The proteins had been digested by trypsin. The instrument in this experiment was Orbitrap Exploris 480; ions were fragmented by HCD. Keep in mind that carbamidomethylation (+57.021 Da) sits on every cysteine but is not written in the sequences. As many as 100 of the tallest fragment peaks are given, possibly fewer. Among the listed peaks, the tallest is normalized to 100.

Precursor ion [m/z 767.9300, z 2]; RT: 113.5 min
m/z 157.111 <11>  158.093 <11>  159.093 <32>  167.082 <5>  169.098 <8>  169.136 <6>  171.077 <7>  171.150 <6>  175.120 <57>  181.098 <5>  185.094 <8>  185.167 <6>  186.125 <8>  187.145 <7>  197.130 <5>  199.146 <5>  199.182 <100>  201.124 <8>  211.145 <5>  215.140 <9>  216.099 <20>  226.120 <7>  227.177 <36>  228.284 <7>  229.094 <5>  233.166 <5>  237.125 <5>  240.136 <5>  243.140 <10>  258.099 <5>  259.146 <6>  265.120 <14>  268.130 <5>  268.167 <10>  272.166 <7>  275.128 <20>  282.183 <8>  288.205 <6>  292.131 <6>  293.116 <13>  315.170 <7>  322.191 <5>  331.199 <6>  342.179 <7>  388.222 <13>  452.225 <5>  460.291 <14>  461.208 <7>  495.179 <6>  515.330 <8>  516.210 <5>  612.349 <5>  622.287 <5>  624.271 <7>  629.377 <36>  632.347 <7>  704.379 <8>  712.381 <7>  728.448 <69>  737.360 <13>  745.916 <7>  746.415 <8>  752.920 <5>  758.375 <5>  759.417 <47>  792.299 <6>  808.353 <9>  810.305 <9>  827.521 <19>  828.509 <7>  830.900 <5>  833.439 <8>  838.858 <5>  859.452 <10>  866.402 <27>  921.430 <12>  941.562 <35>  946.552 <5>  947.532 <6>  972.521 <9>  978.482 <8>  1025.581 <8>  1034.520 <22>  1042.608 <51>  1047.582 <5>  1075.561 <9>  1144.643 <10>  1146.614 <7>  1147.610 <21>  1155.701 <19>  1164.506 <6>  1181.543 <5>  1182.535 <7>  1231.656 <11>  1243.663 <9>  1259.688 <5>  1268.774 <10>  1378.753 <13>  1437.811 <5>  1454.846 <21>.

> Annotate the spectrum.
175.12 y1, 460.29 y4, 946.55 y8, 1047.58 y9, 1144.64 y10, 1231.66 y11, 1378.75 y12, 833.44 b7, 1075.56 b9, 1146.61 b10, 1259.69 b11, 157.11 y1-H2O, 158.09 y1-NH3, 259.15 y2-NH3, 759.42 prec-NH3^2

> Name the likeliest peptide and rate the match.
RFSPTMLLEALTR
Posterior probability: 0.99
Likely also present: LIYTDNKGELITNVVNNLIR [z=3] - 227.18 b2, 288.21 y2, 515.33 y4, 629.38 y5, 728.45 y6, 941.56 y8, 1034.52 b9, 1042.61 y9, 1147.61 b10, 1268.77 y11, 1454.85 y13